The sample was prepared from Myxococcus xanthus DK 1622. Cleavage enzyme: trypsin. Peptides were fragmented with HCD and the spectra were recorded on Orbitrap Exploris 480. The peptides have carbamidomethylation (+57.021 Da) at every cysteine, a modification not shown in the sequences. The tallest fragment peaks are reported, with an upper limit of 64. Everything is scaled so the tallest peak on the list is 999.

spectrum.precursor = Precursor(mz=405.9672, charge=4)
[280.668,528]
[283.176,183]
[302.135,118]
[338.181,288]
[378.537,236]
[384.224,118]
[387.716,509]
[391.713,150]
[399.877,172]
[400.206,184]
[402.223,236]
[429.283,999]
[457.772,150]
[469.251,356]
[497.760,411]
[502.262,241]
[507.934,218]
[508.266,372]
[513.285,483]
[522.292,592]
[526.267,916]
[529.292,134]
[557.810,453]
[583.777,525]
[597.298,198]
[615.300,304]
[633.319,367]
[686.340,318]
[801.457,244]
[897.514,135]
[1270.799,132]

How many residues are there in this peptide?
Number of residues: 14.

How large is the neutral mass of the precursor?
The calculation (m/z − 1.00728) × 4 returns 1619.840 Da.

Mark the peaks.
y4(2+) at 280.668 | y5(2+) +D at 338.181 | y6(2+) +V at 387.716 | y7(2+) +Y at 469.251 | y8(2+) +G at 497.760 | y9(2+) +G at 526.267 | y10(2+) +N[Deamidated] at 583.777 | y11(2+) +V at 633.319 | y13(3+) +KQ at 507.934 | y13(3+) 13C at 508.266

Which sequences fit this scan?
VKQVN[Deamidated]GGYVDQTRR
Confidence: 99%

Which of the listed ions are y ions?
y4, y5, y6, y7, y8, y9, y10, y11 and y13.

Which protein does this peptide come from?
TldD protein (tldD, Q1D9D5), residues 166 to 179.